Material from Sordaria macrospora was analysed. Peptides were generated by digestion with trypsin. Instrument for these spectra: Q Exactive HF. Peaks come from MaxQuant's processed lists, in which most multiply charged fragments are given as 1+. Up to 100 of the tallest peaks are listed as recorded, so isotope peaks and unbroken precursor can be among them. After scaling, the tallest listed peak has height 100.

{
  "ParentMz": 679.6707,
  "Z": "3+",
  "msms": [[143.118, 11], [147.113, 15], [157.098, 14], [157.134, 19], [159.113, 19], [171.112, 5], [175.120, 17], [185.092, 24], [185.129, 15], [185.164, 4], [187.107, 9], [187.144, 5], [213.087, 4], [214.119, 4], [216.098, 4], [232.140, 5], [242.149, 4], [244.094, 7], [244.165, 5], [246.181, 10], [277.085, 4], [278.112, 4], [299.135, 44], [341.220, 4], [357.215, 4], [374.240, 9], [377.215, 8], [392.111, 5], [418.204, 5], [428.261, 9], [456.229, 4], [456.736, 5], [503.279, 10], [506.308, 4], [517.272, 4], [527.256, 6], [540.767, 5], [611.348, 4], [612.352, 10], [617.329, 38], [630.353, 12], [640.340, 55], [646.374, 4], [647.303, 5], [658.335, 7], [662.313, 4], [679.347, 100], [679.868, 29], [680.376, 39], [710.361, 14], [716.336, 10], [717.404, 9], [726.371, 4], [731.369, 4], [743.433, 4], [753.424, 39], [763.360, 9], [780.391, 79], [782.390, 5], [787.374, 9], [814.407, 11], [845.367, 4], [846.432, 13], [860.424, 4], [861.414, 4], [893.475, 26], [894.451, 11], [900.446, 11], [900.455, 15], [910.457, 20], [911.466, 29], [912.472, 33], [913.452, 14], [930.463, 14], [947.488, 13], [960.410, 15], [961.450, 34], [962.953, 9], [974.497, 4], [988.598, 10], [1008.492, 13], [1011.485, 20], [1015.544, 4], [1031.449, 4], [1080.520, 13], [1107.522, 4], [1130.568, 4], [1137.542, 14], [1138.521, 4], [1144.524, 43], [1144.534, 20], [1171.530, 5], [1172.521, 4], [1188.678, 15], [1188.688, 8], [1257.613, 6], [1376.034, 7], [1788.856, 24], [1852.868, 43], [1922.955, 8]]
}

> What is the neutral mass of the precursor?
By the relation M = (m/z − 1.00728) × 3, M is 2035.990 Da.

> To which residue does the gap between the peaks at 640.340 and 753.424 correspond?
Subtraction gives 113.084, which matches the residue mass of leucine or isoleucine (L/I) (113.084).

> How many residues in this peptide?
It has 17 residues.

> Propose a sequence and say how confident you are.
LASRPDIM(+15.99)EDLYNEQVK
Confidence: 0.99

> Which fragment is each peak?
147.113 -> y1; 246.181 -> y2; 374.240 -> y3; 503.279 -> y4; 617.329 -> y5; 780.391 -> y6; 893.475 -> y7; 1008.492 -> y8; 1137.542 -> y9; 1852.868 -> y15; 185.129 -> b2; 428.261 -> b4; 640.340 -> b6; 753.424 -> b7; 377.215 -> b7^2; 900.455 -> b8; 1144.534 -> b10; 1257.613 -> b11; 357.215 -> y3-17; 763.360 -> y6-17; 1011.485 -> b9-18; 157.134 -> a2; 244.165 -> a3; 658.335 -> p-64^3; 392.111 -> internal-M(+15.99)ED

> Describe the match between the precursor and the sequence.
Computed m/z 679.6701, giving +0.9 ppm error.

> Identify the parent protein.
Eburicol 14-alpha-demethylase (SMACR_05737, A0A8S8ZRW9), residues 322 to 338.

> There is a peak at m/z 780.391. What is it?
The ion y6 accounts for m/z 780.391: the last 6 residues (YNEQVK), charge 1+.